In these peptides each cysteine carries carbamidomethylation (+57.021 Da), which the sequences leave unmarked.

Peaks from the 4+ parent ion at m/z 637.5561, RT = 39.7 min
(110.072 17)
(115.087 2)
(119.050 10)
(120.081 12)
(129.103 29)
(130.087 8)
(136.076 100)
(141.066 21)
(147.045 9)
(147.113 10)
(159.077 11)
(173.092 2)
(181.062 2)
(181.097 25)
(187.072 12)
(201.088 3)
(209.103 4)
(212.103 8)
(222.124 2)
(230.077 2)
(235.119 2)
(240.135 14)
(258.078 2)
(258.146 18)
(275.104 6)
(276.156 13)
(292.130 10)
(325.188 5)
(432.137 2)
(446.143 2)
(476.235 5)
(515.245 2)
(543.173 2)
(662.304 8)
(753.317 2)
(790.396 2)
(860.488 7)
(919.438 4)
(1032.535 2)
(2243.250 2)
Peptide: YQDDNSLAHPNLFIEKADAEEK (prob. 90%)
PTMs: none
Chemical formula: C111H167N29O40
Theoretical neutral mass: 2546.1925 Da
Precursor error: +1.1 ppm
Explained intensity: 74%
Cleavages seen: 7 of 21
Protein: Serine/Arginine-related protein 53 (RSRC1, Q96IZ7)
Protein positions: 294-315
Measured neutral mass: 2546.195 Da
Stretches of unproven order: Y1-Q2, D3-I14, A17-D18, A19-E20
Ion assignments:
m/z 136.076: imm. Y
m/z 129.103: y1-H2O
m/z 258.146: y2-H2O
m/z 110.072: imm. H
m/z 276.156: y2
m/z 187.072: int AD
m/z 120.081: imm. F
m/z 159.077: int AD-CO
m/z 292.130: b2
m/z 147.113: y1
m/z 130.087: y1-NH3
m/z 212.103: int PN
m/z 662.304: y6
m/z 275.104: b2-NH3
m/z 325.188: int PNL
m/z 476.235: y4
m/z 209.103: int AH
m/z 919.438: y8
m/z 201.088: int AE
m/z 790.396: y7
m/z 235.119: int HP
m/z 173.092: int AE-CO
m/z 230.077: int DN
m/z 432.137: int DDNS

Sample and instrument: The material is from Homo sapiens. The digesting enzyme was trypsin. Acquired with HCD fragmentation.